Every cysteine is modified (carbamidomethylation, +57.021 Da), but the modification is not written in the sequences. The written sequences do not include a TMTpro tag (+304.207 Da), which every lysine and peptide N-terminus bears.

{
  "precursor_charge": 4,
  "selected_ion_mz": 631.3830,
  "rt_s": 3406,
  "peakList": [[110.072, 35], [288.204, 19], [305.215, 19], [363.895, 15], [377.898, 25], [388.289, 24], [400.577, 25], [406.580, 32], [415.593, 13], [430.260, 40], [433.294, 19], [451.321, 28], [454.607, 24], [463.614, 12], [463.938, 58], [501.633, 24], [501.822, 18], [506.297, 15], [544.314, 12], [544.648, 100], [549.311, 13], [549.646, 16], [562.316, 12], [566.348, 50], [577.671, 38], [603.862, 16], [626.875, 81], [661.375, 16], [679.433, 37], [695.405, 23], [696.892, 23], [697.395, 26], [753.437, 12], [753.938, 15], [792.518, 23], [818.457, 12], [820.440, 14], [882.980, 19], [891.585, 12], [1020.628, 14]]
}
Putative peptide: TTPTDKHIEVLIDK
Match confidence: near certain
Mods: only the fixed ones | Formula: C95[13C]21H195N21[15N]6O33 | Calculated monoisotopic mass: 2521.4937 Da | Explained intensity: 54% | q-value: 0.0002 | Species: Mus musculus | Neutral mass: 2521.503 Da | Residues whose order the peaks leave open: T1-D5
Ion assignments: 110.072 = immonium H, 305.215 = intact tag, 451.321 = y1, 463.938 = b7+++, 501.633 = b8+++, 544.648 = b9+++, 566.348 = y2, 577.671 = b10+++, 626.875 = b6++, 679.433 = y3, 695.405 = b7++, 792.518 = y4, 820.440 = b5, 891.585 = y5, 1020.628 = y6

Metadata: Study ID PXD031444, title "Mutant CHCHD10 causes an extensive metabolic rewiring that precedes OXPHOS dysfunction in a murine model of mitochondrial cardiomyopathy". In terms of species, the sample is from Mus musculus. Recorded for this sample: material: heart. The protein sample was treated with trypsin for digestion. Mass spectrometer Orbitrap Fusion Lumos, fragmentation HCD.